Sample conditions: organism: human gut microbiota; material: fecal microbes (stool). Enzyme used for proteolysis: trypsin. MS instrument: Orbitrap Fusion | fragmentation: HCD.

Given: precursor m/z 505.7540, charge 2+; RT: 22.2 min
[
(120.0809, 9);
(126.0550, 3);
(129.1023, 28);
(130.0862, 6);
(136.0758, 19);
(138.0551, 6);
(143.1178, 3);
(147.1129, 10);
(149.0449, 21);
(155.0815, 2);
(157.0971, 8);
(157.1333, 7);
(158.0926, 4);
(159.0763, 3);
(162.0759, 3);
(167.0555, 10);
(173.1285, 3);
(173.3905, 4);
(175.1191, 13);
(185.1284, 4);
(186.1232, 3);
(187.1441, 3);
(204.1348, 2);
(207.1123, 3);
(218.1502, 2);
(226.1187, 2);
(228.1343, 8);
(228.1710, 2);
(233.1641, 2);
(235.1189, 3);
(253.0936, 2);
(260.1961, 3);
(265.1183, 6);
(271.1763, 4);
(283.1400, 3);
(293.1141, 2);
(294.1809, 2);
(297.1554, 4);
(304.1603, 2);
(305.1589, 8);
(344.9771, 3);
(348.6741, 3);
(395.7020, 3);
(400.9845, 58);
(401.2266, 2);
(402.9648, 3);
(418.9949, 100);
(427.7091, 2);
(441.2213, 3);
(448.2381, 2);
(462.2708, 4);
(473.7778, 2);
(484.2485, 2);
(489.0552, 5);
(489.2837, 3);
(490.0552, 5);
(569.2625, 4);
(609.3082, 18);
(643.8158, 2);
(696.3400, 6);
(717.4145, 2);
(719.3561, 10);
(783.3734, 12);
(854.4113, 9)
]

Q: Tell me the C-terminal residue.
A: Arginine, written R.

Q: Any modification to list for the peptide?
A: Yes, modified as follows: carbamylation on the N-terminus.

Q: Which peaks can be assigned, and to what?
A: {"129.1023": "a1", "157.0971": "b1", "158.0926": "y1-NH3", "175.1191": "y1", "228.1343": "b2", "297.1554": "b3-H2O", "304.1603": "y2", "305.1589": "y5(2+)", "348.6741": "y6(2+)", "427.7091": "y8(2+)", "441.2213": "y3", "609.3082": "y5", "696.3400": "y6", "783.3734": "y7", "854.4113": "y8"}

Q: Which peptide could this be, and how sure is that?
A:
1. [Carbamyl]-LASSPAHER	85%

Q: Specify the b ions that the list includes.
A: b1 and b2.